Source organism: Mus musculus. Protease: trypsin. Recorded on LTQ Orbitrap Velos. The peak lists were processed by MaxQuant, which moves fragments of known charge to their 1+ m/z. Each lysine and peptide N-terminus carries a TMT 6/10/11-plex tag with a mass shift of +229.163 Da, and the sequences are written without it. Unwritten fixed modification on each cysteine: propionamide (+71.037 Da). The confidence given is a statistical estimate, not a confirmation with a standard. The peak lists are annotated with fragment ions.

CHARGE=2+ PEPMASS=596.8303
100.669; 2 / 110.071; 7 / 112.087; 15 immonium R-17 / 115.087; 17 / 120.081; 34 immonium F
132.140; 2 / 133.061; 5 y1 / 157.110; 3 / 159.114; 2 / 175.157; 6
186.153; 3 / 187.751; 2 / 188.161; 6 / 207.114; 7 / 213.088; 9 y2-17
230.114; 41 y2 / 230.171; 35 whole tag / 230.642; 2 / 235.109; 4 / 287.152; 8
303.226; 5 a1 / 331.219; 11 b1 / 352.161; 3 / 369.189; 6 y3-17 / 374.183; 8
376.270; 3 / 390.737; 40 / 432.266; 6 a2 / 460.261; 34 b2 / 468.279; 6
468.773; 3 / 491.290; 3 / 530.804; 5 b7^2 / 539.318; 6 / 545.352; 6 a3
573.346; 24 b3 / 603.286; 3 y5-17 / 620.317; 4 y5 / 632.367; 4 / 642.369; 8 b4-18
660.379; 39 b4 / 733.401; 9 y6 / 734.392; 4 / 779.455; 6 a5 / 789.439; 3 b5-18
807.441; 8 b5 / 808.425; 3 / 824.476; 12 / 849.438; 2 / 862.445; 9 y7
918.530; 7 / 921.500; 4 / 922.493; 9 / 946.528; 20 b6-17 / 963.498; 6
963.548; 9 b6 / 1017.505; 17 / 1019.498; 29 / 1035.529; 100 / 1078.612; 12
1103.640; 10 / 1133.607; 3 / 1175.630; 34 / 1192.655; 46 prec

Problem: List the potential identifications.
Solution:
* TEISFRPN - secure, 99%